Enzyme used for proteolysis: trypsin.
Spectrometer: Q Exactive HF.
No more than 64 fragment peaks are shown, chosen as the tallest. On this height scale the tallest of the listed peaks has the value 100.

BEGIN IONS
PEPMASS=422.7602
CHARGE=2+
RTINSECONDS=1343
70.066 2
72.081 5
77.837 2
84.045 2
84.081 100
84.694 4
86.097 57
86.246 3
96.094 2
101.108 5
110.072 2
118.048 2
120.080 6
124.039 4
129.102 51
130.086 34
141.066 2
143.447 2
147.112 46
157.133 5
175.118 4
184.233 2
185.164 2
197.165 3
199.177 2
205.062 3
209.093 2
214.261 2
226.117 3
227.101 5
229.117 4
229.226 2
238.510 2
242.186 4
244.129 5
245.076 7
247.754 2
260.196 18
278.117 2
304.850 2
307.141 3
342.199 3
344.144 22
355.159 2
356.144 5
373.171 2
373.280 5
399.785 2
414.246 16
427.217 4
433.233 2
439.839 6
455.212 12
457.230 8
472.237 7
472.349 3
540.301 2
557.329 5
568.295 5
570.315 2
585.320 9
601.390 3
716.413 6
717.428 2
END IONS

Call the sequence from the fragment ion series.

The precursor ion (m/z 422.7602, charge 2+) has a neutral mass of 843.506 Da.

y ladder, starting at 19.018 for water plus a proton, read from the C-terminus:
y1 147.112: +128.094 = K
y2 260.196: +113.084 = L/I
y3 373.280: +113.084 = L/I
y4 472.349: +99.069 = V
y5 601.390: +129.041 = E
y6 716.413: +115.023 = D
The gap from the last y ion to the whole peptide (MH+) is 128.10, which corresponds to K

Starting from a proton (1.007), the b series reads from the N-terminus:
b2 244.129: +243.122 = a gap that fits D + K, or R + S (order open)
b3 373.171: +129.042 = E
b4 472.237: +99.066 = V
b5 585.320: +113.083 = L/I
From the last b ion up to MH+ less water: 241.18 = a gap that fits K + L/I (order open)

The matching peptide is KDEVILK; 843.507 Da is its calculated mass. Telling L from I takes more than these masses.

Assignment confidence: near certain, 99%
Fragment assignments:
72.081 imm. V
84.045 imm. E-H2O
84.081 imm. K-NH3
86.097 imm. L/I
101.108 a1+
129.102 y1-H2O+
130.086 y1-NH3+
147.112 y1+
226.117 b2-H2O+
227.101 b2-NH3+
229.117 internal EV
242.186 y2-H2O+
244.129 b2+
245.076 internal DE
260.196 y2+
342.199 internal EVI
344.144 internal DEV
355.159 b3-H2O+
356.144 b3-NH3+
373.171 b3+
373.280 y3+
414.246 parent-NH3++
455.212 b4-NH3+
457.230 internal DEVI
472.237 b4+
472.349 y4+
557.329 a5+
568.295 b5-NH3+
585.320 b5+
601.390 y5+
716.413 y6+